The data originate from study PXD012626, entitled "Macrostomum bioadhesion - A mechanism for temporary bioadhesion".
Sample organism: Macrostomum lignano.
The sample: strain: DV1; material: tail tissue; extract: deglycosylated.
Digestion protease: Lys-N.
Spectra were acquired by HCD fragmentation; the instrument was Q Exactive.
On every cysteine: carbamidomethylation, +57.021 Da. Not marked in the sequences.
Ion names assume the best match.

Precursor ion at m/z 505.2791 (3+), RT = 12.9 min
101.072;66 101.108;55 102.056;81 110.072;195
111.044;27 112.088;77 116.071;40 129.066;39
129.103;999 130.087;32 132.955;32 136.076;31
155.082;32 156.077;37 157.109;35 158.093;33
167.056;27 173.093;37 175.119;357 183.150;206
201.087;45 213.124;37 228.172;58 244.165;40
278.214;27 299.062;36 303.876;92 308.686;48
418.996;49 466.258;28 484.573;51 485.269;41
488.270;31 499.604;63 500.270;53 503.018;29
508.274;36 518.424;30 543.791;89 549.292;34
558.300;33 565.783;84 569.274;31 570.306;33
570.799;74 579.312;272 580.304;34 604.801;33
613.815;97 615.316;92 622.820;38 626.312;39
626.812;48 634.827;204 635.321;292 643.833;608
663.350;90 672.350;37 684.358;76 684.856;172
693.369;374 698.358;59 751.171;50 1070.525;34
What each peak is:
175.119,y1 +R
244.165,y3++ +RR
308.686,y4++ +E
508.274,y8++
543.791,y9++ +A
579.312,y10++ +A
643.833,y11++ +E
693.369,y12++ +V
228.172,b2 +KV
157.109,y1-H2O
158.093,y1-NH3
570.306,y10-H2O++
570.799,y10-NH3++
634.827,y11-H2O++
635.321,y11-NH3++
684.358,y12-H2O++
684.856,y12-NH3++
101.108,a1
499.604,precursor-NH3+++
173.093,int(EA-CO)
201.087,int(EA)
101.072,immonium Q
102.056,immonium E
112.088,immonium R-NH3
Peptide call: KVEAAQAAEERRR
Reliability: near certain, 99%
Formula: C61H108N24O21 | Calculated monoisotopic mass: 1512.8121 Da | Matched intensity: 52% | Bonds covered: 8 of 12 | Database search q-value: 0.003 | Order taken from the database: Q6-E9